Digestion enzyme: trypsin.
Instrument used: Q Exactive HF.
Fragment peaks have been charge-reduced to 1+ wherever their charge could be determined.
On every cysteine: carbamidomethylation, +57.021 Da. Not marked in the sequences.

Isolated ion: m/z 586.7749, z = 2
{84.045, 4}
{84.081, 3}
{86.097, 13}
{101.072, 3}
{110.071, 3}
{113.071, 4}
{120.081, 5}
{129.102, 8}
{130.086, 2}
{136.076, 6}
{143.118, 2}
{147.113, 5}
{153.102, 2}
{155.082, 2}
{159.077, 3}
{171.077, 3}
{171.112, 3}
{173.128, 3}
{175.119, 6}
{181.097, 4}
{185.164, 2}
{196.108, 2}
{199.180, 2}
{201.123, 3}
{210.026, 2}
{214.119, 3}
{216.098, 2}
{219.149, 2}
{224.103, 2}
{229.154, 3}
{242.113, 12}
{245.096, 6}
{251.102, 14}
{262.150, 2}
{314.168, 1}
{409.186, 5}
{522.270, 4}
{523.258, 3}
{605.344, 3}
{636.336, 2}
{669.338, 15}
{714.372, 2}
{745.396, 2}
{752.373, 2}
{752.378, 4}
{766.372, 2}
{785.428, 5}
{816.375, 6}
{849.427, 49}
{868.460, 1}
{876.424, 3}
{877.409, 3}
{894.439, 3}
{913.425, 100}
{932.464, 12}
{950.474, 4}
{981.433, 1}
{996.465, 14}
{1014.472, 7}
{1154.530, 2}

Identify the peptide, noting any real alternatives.
ASTPM[Oxidation]FLM[Oxidation]SR - near certain, 99%

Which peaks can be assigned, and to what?
175.119: y1+
262.150: y2+
409.186: y3+
522.270: y4+
669.338: y5+
816.375: y6+
913.425: y7+
1014.472: y8+
159.077: b2+
605.344: y5-CH4SO+
752.373: y6-CH4SO+
849.427: y7-CH4SO+
950.474: y8-CH4SO+
996.465: y8-H2O+
242.113: b3-H2O+
245.096: internal PM[Oxidation]
86.097: imm(L/I)
120.081: imm(F)

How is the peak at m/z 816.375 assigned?
m/z 816.375, ion y6+, the last 6 residues (MFLMSR), charge 1+.

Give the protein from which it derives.
Asparagine synthetase [glutamine-hydrolyzing] 1 (ASN1, P49078), residues 320 to 329; it is shared, with other genes numbering 8.

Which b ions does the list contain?
b2.

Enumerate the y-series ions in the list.
y1, y2, y3, y4, y5, y6, y7 and y8.